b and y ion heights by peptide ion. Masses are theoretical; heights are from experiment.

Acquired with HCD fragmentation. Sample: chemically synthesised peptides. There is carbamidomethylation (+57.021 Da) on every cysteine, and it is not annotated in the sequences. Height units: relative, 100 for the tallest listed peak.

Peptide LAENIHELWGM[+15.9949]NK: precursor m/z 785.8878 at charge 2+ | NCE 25
147.113 19 y1
185.128 25 b2
261.156 19 y2
408.191 6 y3
428.214 31 b4
465.213 50 y4
515.742 12 y8++
541.298 31 b5
629.306 38 y10++
651.292 31 y5
678.357 25 b6
693.827 69 y11++
729.346 38 y12++
764.376 31 y6
807.400 31 b7
893.419 50 y7
920.484 50 b8
1030.477 100 y8
1106.563 38 b9
1143.562 19 y9
1257.604 12 y10

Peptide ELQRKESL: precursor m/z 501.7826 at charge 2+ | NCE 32
132.102 35 y1
219.134 61 y2
243.134 13 b2
380.719 15 y6++
392.719 31 b6++
436.235 100 b7++
437.261 71 y7++
527.294 17 b4
632.373 31 y5
655.389 31 b5
760.431 98 y6
784.431 44 b6
871.463 21 b7

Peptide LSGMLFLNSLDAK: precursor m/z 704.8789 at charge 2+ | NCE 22
147.113 5 y1
201.123 17 b2
218.150 15 y2
258.145 9 b3
333.177 14 y3
389.185 39 b4
446.261 5 y4
502.269 38 b5
510.790 4 y9++
533.293 12 y5
576.310 3 y10++
604.821 14 y11++
647.336 40 y6
648.337 20 y12++
649.338 24 b6
760.420 53 y7
762.422 13 b7
876.465 3 b8
907.488 100 y8
963.497 2 b9
1020.572 54 y9
1076.581 4 b10
1151.613 5 y10
1191.608 8 b11
1208.634 21 y11
1262.645 2 b12
1295.666 7 y12

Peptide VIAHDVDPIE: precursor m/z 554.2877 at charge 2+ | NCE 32
148.060 42 y1
213.160 5 b2
261.145 9 y2
358.197 4 y3
375.693 12 b7++
421.256 4 b4
424.219 7 b8++
536.283 9 b5
635.351 11 b6
750.378 100 b7
847.431 31 b8
960.515 9 b9

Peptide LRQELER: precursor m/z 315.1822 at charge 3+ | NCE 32
175.119 91 y1
199.629 4 b3++
270.192 43 b2
304.162 100 y2
415.728 27 y6++
417.246 44 y3
527.294 28 b4
546.288 10 y4
674.347 7 y5

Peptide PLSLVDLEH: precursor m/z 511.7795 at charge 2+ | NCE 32
156.077 70 y1
211.144 68 b2
285.119 28 y2
298.176 29 b3
398.203 18 y3
411.260 8 b4
513.230 31 y4
612.299 34 y5
725.383 19 y6
812.415 100 y7
925.499 34 y8

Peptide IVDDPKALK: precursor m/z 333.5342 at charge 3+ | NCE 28
147.113 23 y1
213.160 23 b2
260.197 10 y2
278.694 100 y5++
328.187 7 b3
331.234 30 y3
336.208 3 y6++
393.721 9 y7++
443.256 8 y8++
459.329 32 y4
556.382 47 y5
671.409 11 y6
739.398 2 b7
786.436 21 y7

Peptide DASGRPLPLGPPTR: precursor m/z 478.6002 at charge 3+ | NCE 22
187.071 18 b2
235.640 21 y4++
264.150 11 y5++
274.103 3 b3
292.643 1 b6++
349.185 8 b7++
369.219 26 y7++
373.219 13 y3
397.711 40 b8++
454.253 10 b9++
470.272 38 y4
482.764 18 b10++
487.226 2 b5
527.294 60 y5
531.291 2 b11++
580.849 13 y11++
584.279 2 b6
624.365 100 y12++
640.378 13 y6
659.883 1 y13++
697.363 34 b7
737.430 9 y7
907.500 7 b9
964.521 8 b10

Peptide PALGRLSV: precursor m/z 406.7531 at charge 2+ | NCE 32
118.086 2 y1
169.097 26 b2
205.118 2 y2
248.156 2 b5++
282.181 2 b3
348.214 1 b7++
474.303 1 y4
495.304 2 b5
531.325 27 y5
644.409 75 y6
715.446 100 y7

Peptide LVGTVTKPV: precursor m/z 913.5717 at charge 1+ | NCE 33
213.160 79 b2
215.139 97 y2
270.181 32 b3
343.234 81 y3
371.229 100 b4
444.282 21 y4
470.297 42 b5
571.345 23 b6
699.440 53 b7
701.419 16 y7

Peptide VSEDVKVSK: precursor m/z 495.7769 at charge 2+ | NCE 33
147.113 41 y1
187.108 22 b2
234.145 22 y2
333.213 11 y3
402.727 17 y7++
431.177 16 b4
446.243 58 y8++
461.308 11 y4
560.377 19 y5
658.341 30 b6
675.404 33 y6
804.446 46 y7
844.441 8 b8
891.478 100 y8

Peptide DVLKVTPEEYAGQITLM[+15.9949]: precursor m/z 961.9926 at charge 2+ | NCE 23
166.053 55 y1
215.103 4 b2
279.137 64 y2
328.187 7 b3
380.185 85 y3
456.282 9 b4
493.269 32 y4
555.350 28 b5
587.803 5 b10++
621.328 6 y5
623.322 8 b11++
651.832 3 b12++
656.398 100 b6
678.349 26 y6
715.862 18 b13++
749.386 20 y7
753.451 2 b7
772.404 25 b14++
798.403 4 y14++
822.928 34 b15++
854.945 9 y15++
879.470 17 b16++
882.493 7 b8
912.450 16 y8
1011.536 18 b9
1041.492 4 y9
1174.599 16 b10
1245.636 18 b11
1267.588 36 y11
1302.658 5 b12
1368.635 5 y12
1430.716 7 b13
1543.800 5 b14

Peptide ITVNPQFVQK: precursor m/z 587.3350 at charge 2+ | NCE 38
147.113 18 y1
215.139 51 b2
275.171 21 y2
373.713 14 y6++
374.240 26 y3
521.308 44 y4
649.367 11 y5
746.420 100 y6
860.462 27 y7
959.531 12 y8
1060.579 9 y9

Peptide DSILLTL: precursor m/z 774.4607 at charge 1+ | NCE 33
132.102 17 y1
233.150 100 y2
316.150 49 b3
429.234 23 b4
542.318 16 b5
643.366 6 b6